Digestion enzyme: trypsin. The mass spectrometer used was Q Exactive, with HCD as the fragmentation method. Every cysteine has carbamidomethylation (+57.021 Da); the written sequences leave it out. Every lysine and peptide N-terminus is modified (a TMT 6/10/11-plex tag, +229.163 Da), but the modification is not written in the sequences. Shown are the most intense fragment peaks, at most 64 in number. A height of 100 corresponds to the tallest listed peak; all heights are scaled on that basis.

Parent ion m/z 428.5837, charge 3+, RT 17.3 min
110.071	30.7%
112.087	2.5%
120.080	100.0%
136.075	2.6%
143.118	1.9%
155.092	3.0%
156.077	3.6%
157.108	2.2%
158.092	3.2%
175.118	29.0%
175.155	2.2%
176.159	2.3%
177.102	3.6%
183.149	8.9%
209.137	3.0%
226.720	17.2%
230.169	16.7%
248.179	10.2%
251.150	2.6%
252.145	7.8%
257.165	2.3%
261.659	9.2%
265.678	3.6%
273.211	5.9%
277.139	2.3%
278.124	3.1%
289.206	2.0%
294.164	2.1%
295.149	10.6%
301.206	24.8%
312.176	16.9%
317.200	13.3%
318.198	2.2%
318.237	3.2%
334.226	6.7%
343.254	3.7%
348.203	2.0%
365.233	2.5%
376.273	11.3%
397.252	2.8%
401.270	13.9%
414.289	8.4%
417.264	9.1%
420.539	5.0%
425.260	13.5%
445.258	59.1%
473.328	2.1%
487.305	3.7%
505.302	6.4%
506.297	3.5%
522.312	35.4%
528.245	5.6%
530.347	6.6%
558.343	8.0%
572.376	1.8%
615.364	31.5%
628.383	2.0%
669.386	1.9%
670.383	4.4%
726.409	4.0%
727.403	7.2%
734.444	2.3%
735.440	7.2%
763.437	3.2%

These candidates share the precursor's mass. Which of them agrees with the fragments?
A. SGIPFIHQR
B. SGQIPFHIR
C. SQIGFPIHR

Result: C, SQIGFPIHR. Match counts for b and y ions: 3 for A, 5 for B and 10 for C.

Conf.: 99%
Ion assignments: 110.071 is Imm-H; 112.087 is Imm-R-17; 120.080 is Imm-F; 157.108 is y(1)-18; 158.092 is y(1)-17; 175.118 is y(1); 230.169 is cleaved tag; 251.150 is IH internal; 261.659 is y(4)^2+; 289.206 is a(1); 294.164 is y(2)-18; 295.149 is y(2)-17; 312.176 is y(2); 317.200 is b(1); 318.198 is b(1) M+1; 348.203 is PIH internal; 417.264 is a(2); 425.260 is y(3); 445.258 is b(2); 522.312 is y(4); 530.347 is a(3); 558.343 is b(3); 615.364 is b(4); 669.386 is y(5)